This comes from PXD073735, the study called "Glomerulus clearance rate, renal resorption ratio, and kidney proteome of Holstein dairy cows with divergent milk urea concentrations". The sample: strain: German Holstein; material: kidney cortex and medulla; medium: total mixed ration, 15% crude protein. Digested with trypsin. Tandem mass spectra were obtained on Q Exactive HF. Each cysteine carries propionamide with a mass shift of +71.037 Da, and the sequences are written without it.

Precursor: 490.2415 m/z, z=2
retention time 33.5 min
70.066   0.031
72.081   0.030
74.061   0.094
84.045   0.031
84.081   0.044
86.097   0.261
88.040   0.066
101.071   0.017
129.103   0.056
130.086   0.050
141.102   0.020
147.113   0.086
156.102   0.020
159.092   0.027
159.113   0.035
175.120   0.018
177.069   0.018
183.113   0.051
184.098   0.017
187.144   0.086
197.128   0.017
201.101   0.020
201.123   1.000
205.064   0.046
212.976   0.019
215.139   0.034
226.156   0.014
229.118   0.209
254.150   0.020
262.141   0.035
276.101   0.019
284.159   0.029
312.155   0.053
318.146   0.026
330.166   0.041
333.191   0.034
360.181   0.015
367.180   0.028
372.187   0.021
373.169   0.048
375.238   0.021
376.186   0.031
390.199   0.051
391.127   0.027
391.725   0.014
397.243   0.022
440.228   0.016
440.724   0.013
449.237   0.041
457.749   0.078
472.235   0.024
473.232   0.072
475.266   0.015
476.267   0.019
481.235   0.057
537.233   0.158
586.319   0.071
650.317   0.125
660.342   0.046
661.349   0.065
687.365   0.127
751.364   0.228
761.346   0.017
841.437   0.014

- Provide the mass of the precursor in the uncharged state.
  Evaluating 2 × (m/z − 1.00728) gives 978.468 Da.

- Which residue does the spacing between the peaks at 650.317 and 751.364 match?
  The difference is 101.047, which corresponds to threonine (T), residue mass 101.048.

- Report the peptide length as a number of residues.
  The peptide has 8 residues.

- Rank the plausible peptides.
  DLTLM[+15.9949]QDK [firm]

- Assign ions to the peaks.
  147.113 y1, 262.141 y2, 390.199 y3, 537.233 y4, 650.317 y5, 751.364 y6, 376.186 y6++, 229.118 b2, 330.166 b3, 129.103 y1-H2O, 130.086 y1-NH3, 372.187 y3-H2O, 373.169 y3-NH3, 473.232 y4-CH4SO, 586.319 y5-CH4SO, 687.365 y6-CH4SO, 367.180 y6-H2O++, 312.155 b3-H2O, 88.040 a1, 201.123 a2, 481.235 precursor-H2O++, 187.144 LT-CO internal, 197.128 LT-H2O internal, 215.139 LT internal, 276.101 M[+15.9949]Q internal, 391.127 M[+15.9949]QD internal, 74.061 immonium T, 84.045 immonium Q-NH3, 84.081 immonium K-NH3, 86.097 immonium L/I, 101.071 immonium Q

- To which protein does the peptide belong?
  Aminomethyltransferase, mitochondrial (AMT, P25285), residues 146 to 153.